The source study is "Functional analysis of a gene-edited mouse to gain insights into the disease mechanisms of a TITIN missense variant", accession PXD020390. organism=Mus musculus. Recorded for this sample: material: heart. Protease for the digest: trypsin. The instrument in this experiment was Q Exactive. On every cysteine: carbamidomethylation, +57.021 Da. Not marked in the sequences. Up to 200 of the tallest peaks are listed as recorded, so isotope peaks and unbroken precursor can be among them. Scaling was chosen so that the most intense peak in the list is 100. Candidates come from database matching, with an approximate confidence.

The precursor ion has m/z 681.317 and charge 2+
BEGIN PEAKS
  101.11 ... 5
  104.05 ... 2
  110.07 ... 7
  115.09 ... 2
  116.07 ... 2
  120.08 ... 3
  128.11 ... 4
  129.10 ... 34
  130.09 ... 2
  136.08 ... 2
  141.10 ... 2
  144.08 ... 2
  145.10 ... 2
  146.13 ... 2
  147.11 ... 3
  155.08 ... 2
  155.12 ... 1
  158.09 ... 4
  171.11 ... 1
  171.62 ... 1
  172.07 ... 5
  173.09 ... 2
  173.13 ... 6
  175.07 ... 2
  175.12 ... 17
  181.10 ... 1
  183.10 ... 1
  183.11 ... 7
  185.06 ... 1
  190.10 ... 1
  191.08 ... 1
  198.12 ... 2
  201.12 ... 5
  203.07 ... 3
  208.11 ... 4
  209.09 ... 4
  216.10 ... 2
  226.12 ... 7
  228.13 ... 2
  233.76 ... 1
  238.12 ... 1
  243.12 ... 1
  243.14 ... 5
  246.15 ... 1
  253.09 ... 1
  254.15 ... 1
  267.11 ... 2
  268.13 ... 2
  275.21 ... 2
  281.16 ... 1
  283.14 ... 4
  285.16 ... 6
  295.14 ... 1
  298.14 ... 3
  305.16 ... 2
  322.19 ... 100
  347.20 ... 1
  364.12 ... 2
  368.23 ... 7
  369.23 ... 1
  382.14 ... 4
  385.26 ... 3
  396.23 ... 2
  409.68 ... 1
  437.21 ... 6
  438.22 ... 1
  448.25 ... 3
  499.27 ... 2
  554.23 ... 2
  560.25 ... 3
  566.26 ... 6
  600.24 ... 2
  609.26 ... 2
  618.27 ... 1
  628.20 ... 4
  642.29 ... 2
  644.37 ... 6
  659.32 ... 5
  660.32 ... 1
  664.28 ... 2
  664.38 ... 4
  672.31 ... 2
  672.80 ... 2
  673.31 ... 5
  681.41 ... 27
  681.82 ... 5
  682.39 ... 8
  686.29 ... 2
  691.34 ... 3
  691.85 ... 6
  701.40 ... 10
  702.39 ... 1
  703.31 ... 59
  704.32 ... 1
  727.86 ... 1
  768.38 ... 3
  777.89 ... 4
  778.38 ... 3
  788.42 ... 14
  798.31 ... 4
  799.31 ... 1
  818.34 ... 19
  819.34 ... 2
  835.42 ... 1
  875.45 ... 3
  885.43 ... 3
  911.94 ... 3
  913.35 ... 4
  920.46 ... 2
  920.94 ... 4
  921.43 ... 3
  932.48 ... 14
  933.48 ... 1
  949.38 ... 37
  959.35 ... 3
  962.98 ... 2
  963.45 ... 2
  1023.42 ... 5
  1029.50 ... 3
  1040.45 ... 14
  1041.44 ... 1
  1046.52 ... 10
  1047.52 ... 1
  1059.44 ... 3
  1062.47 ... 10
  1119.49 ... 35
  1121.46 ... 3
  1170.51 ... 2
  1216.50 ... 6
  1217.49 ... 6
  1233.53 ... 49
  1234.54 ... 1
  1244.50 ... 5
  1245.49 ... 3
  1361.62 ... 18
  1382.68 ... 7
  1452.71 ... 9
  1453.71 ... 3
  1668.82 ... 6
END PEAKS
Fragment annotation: a1 at 101.11, Imm-M at 104.05, Imm-H at 110.07, Imm-F at 120.08, internal NG-CO at 144.08, y1-NH3 at 158.09, internal GL at 171.11, internal NG at 172.07, y1 at 175.12, b2-NH3 at 226.12, b2 at 243.14, internal DH at 253.09, internal HE at 267.11, b3-NH3 at 283.14, internal NGL at 285.16, y2-NH3 at 305.16, y2 at 322.19, internal DHE-H2O at 364.12, internal DHE at 382.14, b4-NH3 at 396.23, y6++ at 409.68, y3 at 437.21, y3 isotope at 438.22, y9++ at 560.25, y4 at 566.26, b6-NH3 at 642.29, b6 at 659.32, b6 isotope at 660.32, parent-H2O++ at 672.31, parent-NH3++ at 672.80, y5-NH3 at 686.29, y5 at 703.31, y5 isotope at 704.32, y6 at 818.34, y6 isotope at 819.34, y7 at 949.38, b9-NH3 at 1023.42, b9 at 1040.45, b9 isotope at 1041.44, y8 at 1062.47, y9 at 1119.49, y10-NH3 at 1216.50, y10 at 1233.53, y10 isotope at 1234.54, parent at 1361.62
Candidates:
1. KNGLMDHEDFR, probability 0.99
Chemical formula: C57H88N18O19S
Backbone bonds with an ion: 10 of 10
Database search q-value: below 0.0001
Protein match: Alpha-actinin-2 (Actn2, Q9JI91)
Protein's organism: Mus musculus
Precursor neutral mass: 1360.619 Da
Order taken from the database: none